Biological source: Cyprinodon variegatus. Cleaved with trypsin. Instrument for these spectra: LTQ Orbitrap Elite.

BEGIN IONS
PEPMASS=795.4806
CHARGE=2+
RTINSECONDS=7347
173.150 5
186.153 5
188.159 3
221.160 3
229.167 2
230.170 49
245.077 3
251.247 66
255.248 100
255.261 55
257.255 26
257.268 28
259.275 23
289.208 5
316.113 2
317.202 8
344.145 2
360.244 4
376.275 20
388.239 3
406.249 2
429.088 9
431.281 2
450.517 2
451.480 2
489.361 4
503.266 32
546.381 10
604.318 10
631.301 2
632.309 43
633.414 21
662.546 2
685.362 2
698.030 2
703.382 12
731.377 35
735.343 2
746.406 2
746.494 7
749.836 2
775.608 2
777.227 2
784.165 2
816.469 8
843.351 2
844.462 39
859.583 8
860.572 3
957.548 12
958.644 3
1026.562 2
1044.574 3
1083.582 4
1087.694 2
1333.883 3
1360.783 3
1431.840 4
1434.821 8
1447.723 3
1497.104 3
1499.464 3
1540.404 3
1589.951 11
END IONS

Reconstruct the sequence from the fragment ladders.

At charge 2+, a precursor m/z of 795.4806 gives a neutral mass of 1588.947 Da.

y series from the C-terminal end, starting value H2O + H+ (19.018):
y1 376.275: +357.257 = K(+229.16)
y2 489.361: +113.086 = L/I
y3 546.381: +57.020 = G
y4 633.414: +87.033 = S
y5 746.494: +113.080 = L/I
y6 859.583: +113.089 = L/I
y7 958.644: +99.061 = V
y8 1087.694: +129.050 = E
Subtracting the last y ion from MH+: 502.26 = a gap that could be C(+57.02) + L/I, or S + W, after taking off the terminal +229.16

b ladder from the N-terminus, baseline proton = 1.007:
b1 317.202: +316.195 = S with the terminal +229.16
b2 388.239: +71.037 = A
b3 503.266: +115.027 = D
b4 632.309: +129.043 = E
b5 731.377: +99.068 = V
b6 844.462: +113.085 = L/I
b7 957.548: +113.086 = L/I
b8 1044.574: +87.026 = S
Subtract the last b ion from the whole peptide (MH+, less water): 527.37 = a gap (residues unknown)

The peptide in the match is [TMT6plex]-SADEVLISGIK[TMT6plex], at 1588.944 Da by calculation. These steps cannot tell L from I.

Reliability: 99%
Interpreted peaks:
- y1, 376.275
- y2, 489.361
- y3, 546.381
- y4, 633.414
- y5, 746.494
- y6, 859.583
- y7, 958.644
- y8, 1087.694
- b1, 317.202
- b2, 388.239
- b3, 503.266
- b4, 632.309
- b5, 731.377
- b6, 844.462
- b7, 957.548
- b8, 1044.574
- b8-H2O, 1026.562
- b9-H2O, 1083.582
- a1, 289.208
- a2, 360.244
- a4, 604.318
- a5, 703.382
- a6, 816.469
- p, 1589.951
- int ADE, 316.113
- int DEV, 344.145
- whole tag, 230.170